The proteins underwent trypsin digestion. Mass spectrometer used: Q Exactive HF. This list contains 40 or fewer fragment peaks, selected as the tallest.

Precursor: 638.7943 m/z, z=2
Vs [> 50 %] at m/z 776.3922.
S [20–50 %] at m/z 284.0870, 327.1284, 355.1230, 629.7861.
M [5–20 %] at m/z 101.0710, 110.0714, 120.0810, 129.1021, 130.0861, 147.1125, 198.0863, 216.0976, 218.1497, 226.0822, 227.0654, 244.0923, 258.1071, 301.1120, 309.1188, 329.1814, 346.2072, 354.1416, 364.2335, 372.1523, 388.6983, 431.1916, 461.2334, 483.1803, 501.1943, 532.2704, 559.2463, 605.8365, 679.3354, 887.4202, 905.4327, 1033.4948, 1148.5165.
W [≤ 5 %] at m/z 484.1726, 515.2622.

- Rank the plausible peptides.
  QDGAEPFADQAK
Confidence: secure

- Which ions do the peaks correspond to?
  m/z 147.1125: y1
m/z 218.1497: y2
m/z 346.2072: y3
m/z 461.2334: y4
m/z 532.2704: y5
m/z 679.3354: y6
m/z 776.3922: y7
m/z 388.6983: y7++
m/z 905.4327: y8
m/z 1033.4948: y10
m/z 1148.5165: y11
m/z 244.0923: b2
m/z 301.1120: b3
m/z 372.1523: b4
m/z 501.1943: b5
m/z 129.1021: y1-H2O
m/z 130.0861: y1-NH3
m/z 329.1814: y3-NH3
m/z 887.4202: y8-H2O
m/z 226.0822: b2-H2O
m/z 227.0654: b2-NH3
m/z 284.0870: b3-NH3
m/z 354.1416: b4-H2O
m/z 355.1230: b4-NH3
m/z 483.1803: b5-H2O
m/z 101.0710: a1
m/z 216.0976: a2
m/z 629.7861: prec-H2O++
m/z 258.1071: internal-GAE
m/z 431.1916: internal-PFAD
m/z 559.2463: internal-PFADQ
m/z 120.0810: Imm-F

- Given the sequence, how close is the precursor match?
  Calc. m/z 638.7938, error +0.7 ppm.